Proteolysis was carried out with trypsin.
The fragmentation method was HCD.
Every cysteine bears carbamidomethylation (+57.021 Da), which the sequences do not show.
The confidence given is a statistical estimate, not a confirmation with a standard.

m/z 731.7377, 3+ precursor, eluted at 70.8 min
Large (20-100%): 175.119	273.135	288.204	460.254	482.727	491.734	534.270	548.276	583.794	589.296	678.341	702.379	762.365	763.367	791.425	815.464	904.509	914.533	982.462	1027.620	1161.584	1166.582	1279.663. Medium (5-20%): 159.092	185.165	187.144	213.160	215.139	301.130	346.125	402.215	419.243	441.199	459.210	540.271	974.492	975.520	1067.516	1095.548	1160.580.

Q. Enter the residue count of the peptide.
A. Residues: 21.

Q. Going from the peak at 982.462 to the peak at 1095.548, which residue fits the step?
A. The gap equals 113.086 and corresponds to leucine or isoleucine (L/I), which has a residue mass of 113.084.

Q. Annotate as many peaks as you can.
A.
y1 +R 175.119
y2 +I 288.204
y4 +GD 460.254
y5 +E 589.296
y6 +L 702.379
y7 +L 815.464
y8 +V 914.533
y9 +L 1027.620
b10 982.462
b10 2+ 491.734
b11 +L 1095.548
b11 2+ 548.276
b12 +A 1166.582
b12 2+ 583.794
b13 +L 1279.663
b10-H2O 2+ 482.727
int LV-CO 185.165
int LV 213.160

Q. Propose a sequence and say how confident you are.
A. VGATESHATQLALVLLEGDIR, high, 99%

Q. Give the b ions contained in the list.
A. b10, b11, b12 and b13.

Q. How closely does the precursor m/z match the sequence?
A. Since the calculated m/z is 731.7340, the error works out to +5.1 ppm.

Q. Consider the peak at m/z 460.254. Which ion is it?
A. The ion y4 accounts for m/z 460.254: the last 4 residues (GDIR), charge 1+.